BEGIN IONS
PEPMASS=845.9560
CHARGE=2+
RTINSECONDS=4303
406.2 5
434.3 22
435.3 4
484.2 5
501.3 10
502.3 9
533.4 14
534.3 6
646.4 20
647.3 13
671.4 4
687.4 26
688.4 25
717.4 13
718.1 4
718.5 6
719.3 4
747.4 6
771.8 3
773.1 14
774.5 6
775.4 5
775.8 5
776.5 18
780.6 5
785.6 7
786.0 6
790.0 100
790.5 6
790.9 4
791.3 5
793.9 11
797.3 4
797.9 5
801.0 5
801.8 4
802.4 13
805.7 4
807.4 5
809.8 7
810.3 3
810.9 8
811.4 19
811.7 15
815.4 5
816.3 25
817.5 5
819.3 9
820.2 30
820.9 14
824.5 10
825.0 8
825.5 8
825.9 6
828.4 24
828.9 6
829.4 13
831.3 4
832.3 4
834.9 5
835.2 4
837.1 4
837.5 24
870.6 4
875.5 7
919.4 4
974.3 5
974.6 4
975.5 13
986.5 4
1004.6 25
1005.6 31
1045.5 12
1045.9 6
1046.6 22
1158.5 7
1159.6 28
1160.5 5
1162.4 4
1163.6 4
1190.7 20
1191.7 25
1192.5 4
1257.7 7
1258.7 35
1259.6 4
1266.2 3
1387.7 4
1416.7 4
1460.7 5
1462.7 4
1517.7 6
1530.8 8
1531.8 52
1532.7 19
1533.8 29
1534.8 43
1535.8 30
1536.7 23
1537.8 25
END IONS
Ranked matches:
1. (+304.21)-EVLAGTEWPGATR | 99%
Modified residues: a TMTpro tag on the N-terminus
Calculated mass: 1689.9011 Da
Explained intensity: 19%
Source protein: SIS domain-containing protein (KY5_2263, A0A291Q6C4)
Species: Streptomyces formicae
Precursor neutral mass: 1689.897 Da
Peak annotations:
434.3  b1
435.3  b1 iso1
484.2  y5-17
501.3  y5
533.4  b2
534.3  b2 iso1
646.4  b3
687.4  y6
717.4  b4
774.5  b5
816.3  y7
817.5  y7 iso1
837.1  prec-18(2+)
875.5  b6
974.6  y9
986.5  b7-18
1004.6  b7
1045.5  y10
1190.7  b8
1257.7  y12

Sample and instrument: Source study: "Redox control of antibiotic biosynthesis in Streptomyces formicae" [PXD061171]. The sample analysed here came from Streptomyces formicae. Conditions of this sample: material: whole-cell biomass; medium: SFM agar; time: 5 days growth. The proteins had been digested by trypsin. How were the spectra acquired? On Orbitrap Eclipse, using CID. Expect fragment mass errors of up to 0.5 m/z.